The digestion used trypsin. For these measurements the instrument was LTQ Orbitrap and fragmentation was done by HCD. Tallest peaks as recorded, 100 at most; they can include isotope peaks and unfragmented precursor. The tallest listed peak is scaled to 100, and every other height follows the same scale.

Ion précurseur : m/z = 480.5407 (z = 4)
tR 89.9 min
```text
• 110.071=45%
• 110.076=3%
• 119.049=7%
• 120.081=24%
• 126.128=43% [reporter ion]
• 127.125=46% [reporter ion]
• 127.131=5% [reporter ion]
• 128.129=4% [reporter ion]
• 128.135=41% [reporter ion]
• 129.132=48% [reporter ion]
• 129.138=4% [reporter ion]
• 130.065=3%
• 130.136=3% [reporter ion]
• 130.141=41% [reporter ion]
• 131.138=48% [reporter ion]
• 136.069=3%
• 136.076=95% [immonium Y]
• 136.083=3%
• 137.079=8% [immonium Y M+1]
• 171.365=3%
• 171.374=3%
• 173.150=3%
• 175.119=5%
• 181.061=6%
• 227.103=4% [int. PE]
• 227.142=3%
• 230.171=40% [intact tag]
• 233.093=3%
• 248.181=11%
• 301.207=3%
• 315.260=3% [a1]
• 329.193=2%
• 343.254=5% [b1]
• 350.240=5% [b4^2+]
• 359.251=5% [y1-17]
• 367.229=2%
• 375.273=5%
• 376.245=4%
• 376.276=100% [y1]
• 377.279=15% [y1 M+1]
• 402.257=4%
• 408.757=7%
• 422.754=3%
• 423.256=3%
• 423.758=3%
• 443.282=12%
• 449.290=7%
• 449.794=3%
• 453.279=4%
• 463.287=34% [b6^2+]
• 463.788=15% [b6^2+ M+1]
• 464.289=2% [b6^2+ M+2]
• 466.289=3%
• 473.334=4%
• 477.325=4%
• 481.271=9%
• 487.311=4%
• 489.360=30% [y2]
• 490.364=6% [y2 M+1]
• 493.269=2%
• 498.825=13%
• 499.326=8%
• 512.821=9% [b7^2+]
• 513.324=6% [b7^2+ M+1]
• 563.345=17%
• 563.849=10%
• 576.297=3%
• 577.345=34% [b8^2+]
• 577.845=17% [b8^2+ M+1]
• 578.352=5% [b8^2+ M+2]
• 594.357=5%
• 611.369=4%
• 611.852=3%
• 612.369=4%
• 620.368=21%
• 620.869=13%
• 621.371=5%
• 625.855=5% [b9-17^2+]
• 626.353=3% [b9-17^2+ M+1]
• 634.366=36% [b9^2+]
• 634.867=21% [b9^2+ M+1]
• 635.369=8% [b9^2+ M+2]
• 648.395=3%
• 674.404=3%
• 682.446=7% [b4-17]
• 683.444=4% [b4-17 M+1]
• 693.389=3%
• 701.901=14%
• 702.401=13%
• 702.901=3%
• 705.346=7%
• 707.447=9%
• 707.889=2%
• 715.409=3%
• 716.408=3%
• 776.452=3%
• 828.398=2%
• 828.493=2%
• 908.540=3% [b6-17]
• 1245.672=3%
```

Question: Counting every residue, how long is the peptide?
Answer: Its length is 12 residues.

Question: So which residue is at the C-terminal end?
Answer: Lysine, written K.

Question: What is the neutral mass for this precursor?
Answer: First m/z − 1.00728, then × 4: 1918.134 Da.

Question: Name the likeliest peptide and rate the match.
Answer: (tmt)-ISLRPEVENYLK(tmt) [0.99]

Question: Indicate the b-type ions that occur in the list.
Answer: b1, b4, b6, b7, b8 and b9.